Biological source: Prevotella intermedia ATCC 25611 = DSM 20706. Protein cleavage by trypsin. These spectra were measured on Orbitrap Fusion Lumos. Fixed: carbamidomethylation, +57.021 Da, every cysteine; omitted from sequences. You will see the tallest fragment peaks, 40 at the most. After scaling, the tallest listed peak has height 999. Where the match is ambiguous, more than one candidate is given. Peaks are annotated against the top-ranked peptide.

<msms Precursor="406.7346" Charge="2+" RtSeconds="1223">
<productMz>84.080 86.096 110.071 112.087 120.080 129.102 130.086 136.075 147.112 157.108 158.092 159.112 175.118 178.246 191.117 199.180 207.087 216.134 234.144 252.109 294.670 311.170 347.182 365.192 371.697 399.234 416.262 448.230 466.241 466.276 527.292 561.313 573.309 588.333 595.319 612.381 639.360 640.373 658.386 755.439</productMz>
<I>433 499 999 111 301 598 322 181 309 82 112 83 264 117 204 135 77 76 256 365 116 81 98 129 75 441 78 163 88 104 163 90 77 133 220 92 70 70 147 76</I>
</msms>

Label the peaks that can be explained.
147.112 = y1, 234.144 = y2, 252.109 = b2, 365.192 = b3, 466.241 = b4, 129.102 = y1-H2O, 130.086 = y1-NH3, 216.134 = y2-H2O, 347.182 = b3-H2O, 448.230 = b4-H2O, 561.313 = b5-H2O, 84.080 = imm K-NH3, 86.096 = imm L/I, 110.071 = imm H

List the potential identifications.
HNITLSK
Match confidence: 99%